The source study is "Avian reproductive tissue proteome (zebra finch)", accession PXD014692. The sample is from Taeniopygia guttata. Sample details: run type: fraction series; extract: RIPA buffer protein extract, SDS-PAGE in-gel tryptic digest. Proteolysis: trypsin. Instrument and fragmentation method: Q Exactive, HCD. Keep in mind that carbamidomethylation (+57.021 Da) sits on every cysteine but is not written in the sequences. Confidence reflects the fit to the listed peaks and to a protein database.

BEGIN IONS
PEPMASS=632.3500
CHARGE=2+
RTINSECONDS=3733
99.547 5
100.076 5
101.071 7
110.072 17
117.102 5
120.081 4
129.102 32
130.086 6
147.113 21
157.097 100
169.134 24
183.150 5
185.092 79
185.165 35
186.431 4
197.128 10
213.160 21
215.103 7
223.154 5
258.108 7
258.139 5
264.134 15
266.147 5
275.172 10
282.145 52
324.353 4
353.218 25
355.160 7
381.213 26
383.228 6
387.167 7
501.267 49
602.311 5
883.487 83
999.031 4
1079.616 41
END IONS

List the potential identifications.
SPPVPALTPEQK
Assignment confidence: almost certain, 99%

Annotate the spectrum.
101.07 immonium Q; 129.10 y1-H2O; 130.09 y1-NH3; 147.11 y1; 157.10 a2; 169.13 int. PV-CO; 185.09 b2; 197.13 int. PV; 258.11 int. EQ; 264.13 b3-H2O; 275.17 y2; 282.15 b3; 353.22 a4; 355.16 int. PEQ; 381.21 b4; 383.23 int. PALT; 501.27 y4; 602.31 y5; 883.49 y8; 1079.62 y10

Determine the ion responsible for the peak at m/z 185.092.
It is b2 at m/z 185.092: the first 2 residues (SP), charge 1+.

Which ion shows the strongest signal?
The identity of the m/z 157.097 peak is a2: the first 2 residues (SP), charge 1+, minus CO.

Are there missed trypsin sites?
No missed sites.